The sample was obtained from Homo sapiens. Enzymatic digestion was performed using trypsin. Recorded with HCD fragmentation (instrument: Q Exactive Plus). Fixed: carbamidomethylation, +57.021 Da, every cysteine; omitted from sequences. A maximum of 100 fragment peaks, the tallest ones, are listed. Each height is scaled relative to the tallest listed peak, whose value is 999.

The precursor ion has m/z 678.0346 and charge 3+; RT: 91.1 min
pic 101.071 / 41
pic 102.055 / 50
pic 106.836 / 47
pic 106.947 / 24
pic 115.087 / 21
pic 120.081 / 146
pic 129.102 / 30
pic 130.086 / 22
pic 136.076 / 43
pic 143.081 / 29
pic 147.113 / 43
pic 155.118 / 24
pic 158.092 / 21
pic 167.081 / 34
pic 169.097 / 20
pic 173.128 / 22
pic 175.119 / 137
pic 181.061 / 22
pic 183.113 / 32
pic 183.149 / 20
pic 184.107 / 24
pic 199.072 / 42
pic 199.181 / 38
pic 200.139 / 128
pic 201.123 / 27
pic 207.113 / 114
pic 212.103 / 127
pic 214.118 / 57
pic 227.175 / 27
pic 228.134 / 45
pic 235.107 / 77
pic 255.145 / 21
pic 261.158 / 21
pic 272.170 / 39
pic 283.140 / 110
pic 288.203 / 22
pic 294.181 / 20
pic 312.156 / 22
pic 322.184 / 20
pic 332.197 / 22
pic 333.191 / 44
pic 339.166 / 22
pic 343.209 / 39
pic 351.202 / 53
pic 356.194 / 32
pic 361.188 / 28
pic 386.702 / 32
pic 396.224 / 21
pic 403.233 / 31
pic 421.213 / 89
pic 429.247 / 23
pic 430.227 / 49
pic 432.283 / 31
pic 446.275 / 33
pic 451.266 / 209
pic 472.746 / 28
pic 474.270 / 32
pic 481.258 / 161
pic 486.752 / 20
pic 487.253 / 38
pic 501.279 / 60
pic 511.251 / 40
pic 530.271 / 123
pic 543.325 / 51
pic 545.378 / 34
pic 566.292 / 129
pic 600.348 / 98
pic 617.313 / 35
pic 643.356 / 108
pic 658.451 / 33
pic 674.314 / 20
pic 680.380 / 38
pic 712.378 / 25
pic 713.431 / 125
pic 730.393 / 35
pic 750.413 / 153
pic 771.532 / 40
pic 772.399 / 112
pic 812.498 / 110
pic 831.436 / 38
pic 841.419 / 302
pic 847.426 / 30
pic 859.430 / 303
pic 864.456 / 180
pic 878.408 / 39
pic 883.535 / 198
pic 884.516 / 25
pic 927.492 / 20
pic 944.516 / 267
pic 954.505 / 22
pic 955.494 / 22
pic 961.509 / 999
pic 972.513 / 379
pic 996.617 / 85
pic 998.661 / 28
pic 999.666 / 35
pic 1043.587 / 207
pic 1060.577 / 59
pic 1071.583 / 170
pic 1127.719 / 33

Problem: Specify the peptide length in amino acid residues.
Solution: The peptide has 17 residues.

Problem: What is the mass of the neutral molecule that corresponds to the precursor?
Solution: Subtract 1.00728 from the m/z and multiply the result by 3: 2031.082 Da.

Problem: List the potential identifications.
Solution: RFPELESLVPNALDYIR
Estimated probability: 99%

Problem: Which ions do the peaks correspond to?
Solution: 961.51 [y8], 972.51 [b8], 859.43 [b7], 841.42 [b7-H2O], 944.52 [a8], 451.27 [y3], 1043.59 [a9], 864.46 [y7], 1071.58 [b9], 481.26 [y8++], 750.41 [y6], 120.08 [F immonium], 175.12 [y1], 566.29 [y4], 212.10 [internal PN], 530.27 [b4], 772.40 [b6], 283.14 [internal PNA], 643.36 [b5], 421.21 [b7-H2O++], 1060.58 [y9], 102.06 [E immonium], 136.08 [Y immonium], 511.25 [internal PNALD], 831.44 [a7], 487.25 [internal FPEL], 386.70 [b6++], 183.11 [internal SL-H2O], 847.43 [y7-NH3], 472.75 [y8-NH3++], 201.12 [internal SL], 184.11 [internal PN-CO], 288.20 [y2], 173.13 [internal SL-CO], 954.51 [b8-H2O], 955.49 [b8-NH3], 396.22 [internal PNAL], 158.09 [y1-NH3], 674.31 [internal PNALDY], 322.18 [b5++]
Probably mixed in: NLQNLLILTAIK [z=2] - 147.11 [y1], 228.13 [b2], 356.19 [b3], 432.28 [y4], 658.45 [y6], 771.53 [y7], 998.66 [y9]